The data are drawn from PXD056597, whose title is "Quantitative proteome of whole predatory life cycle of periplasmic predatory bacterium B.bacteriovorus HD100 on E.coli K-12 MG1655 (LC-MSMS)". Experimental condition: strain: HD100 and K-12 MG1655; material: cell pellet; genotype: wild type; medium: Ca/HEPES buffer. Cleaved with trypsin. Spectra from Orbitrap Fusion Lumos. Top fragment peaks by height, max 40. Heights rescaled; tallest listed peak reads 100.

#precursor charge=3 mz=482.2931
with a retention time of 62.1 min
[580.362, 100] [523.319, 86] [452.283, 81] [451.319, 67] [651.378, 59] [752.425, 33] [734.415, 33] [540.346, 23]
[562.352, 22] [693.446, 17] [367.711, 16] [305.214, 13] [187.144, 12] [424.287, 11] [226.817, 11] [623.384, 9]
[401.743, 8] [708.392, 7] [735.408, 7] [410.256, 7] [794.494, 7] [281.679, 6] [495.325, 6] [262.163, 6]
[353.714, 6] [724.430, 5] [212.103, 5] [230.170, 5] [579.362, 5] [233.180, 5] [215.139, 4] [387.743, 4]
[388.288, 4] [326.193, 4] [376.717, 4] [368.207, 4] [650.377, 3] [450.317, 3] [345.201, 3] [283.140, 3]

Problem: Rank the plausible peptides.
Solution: [TMTpro]-FAQTLEK[TMTpro]
Conf.: 0.99

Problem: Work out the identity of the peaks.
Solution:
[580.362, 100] [y(2)] [523.319, 86] [b(2)] [452.283, 81] [b(1)] [451.319, 67] [y(1)] [651.378, 59] [b(3)] [752.425, 33] [b(4)] [734.415, 33] [b(4)-H2O] [540.346, 23] [?]
[562.352, 22] [y(2)-H2O] [693.446, 17] [y(3)] [367.711, 16] [?] [305.214, 13] [tag ion] [187.144, 12] [int(TL-CO)] [424.287, 11] [a(1)] [226.817, 11] [?] [623.384, 9] [a(3)]
[401.743, 8] [?] [708.392, 7] [?] [735.408, 7] [?] [410.256, 7] [?] [794.494, 7] [y(4)] [281.679, 6] [y(2)-H2O++] [495.325, 6] [a(2)] [262.163, 6] [?]
[353.714, 6] [?] [724.430, 5] [a(4)] [212.103, 5] [?] [230.170, 5] [?] [579.362, 5] [?] [233.180, 5] [?] [215.139, 4] [int(TL)] [387.743, 4] [?]
[388.288, 4] [?] [326.193, 4] [?] [376.717, 4] [?] [368.207, 4] [?] [650.377, 3] [?] [450.317, 3] [?] [345.201, 3] [?] [283.140, 3] [?]

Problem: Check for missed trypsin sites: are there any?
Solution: None.

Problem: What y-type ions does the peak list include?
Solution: y1, y2, y3 and y4.